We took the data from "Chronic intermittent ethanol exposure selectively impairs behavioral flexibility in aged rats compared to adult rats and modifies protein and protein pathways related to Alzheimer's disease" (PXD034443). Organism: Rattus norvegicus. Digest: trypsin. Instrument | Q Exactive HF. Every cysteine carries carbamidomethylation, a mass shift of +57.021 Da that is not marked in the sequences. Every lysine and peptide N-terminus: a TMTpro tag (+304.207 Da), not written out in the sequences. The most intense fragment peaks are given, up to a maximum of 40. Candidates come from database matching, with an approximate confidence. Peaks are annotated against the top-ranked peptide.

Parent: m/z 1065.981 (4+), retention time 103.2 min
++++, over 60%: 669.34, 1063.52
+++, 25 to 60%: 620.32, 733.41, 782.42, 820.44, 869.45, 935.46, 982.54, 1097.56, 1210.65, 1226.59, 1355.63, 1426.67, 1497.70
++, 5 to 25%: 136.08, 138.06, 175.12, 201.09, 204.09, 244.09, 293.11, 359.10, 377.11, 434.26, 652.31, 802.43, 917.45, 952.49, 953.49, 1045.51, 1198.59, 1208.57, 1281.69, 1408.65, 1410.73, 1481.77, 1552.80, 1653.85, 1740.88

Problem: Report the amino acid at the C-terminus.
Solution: Arginine [R].

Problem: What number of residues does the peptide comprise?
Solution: The peptide is 36 residues long.

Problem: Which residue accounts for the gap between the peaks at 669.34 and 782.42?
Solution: Gap: 113.08 | Match: leucine or isoleucine (L/I) | Residue mass: 113.08

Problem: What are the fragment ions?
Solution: Y immonium at 136.08, y1 at 175.12, internal-EA at 201.09, internal-DQ at 244.09, internal-YE at 293.11, internal-CES-H2O at 359.10, internal-CES at 377.11, b1 at 434.26, b3 at 620.32, y5-NH3 at 652.31, y5 at 669.34, b4 at 733.41, y6 at 782.42, b5-H2O at 802.43, b5 at 820.44, y7 at 869.45, b6-H2O at 917.45, b6 at 935.46, y8 at 982.54, b7-H2O at 1045.51, b7 at 1063.52, y9 at 1097.56, a8 at 1198.59, b8-H2O at 1208.57, y10 at 1210.65, b8 at 1226.59, y11 at 1281.69, b9 at 1355.63, b10-H2O at 1408.65, y12 at 1410.73, b10 at 1426.67, y13 at 1481.77, b11 at 1497.70, y14 at 1552.80, y15 at 1653.85, y16 at 1740.88

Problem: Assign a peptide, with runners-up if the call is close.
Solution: EADLSDQYEAACESACSEAESTAAEALDLSLPSYFR (99%)

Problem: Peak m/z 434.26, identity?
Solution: The signal at m/z 434.26 corresponds to b1, namely the first residue (E), charge 1+.